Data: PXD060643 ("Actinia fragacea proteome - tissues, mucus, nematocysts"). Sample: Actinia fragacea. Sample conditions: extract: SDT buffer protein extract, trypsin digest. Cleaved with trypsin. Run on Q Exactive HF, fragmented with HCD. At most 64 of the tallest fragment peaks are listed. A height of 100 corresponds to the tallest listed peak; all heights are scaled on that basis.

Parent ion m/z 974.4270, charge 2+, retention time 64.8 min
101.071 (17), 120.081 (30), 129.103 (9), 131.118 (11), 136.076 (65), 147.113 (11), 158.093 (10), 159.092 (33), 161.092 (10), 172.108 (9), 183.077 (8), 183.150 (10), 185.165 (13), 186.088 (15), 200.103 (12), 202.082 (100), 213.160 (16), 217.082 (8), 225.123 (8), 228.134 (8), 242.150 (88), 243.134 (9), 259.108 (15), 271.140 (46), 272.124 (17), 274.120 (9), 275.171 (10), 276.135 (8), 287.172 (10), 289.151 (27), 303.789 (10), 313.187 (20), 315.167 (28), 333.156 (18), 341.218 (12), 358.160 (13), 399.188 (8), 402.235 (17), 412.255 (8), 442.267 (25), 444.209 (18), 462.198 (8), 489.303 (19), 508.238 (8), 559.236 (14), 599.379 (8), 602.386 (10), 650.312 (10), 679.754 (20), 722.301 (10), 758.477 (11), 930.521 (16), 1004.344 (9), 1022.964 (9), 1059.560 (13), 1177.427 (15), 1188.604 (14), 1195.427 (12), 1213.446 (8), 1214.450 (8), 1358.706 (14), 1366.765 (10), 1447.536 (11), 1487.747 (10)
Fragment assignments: 161.092 is y2 +AA; 289.151 is y3 +Q; 402.235 is y4 +L; 202.082 is b2 +SN; 315.167 is b3 +I; 444.209 is b4 +E; 559.236 is b5 +D; 722.301 is b6 +Y; 1213.446 is b11; 1447.536 is b13 +YA; 271.140 is y3-H2O; 272.124 is y3-NH3; 1195.427 is b11-H2O; 287.172 is a3; 313.187 is internal-LQA; 341.218 is internal-VLQ; 358.160 is internal-IED; 412.255 is internal-AVLQ; 101.071 is Imm-Q; 136.076 is Imm-Y; 1214.450 is b11 isotope
What it could be:
#1 SNIEDYDDSSSYAVLQAA 0.99
Modified residues: none | Precursor mass error: +0.7 ppm | Cleavages seen: 10 of 17 | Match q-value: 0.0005 | Neutral mass: 1946.839 Da | Specificity: one end was not made by the enzyme | Order not fixed by the main ion series: S1-N2, D7-S11, Y12-A13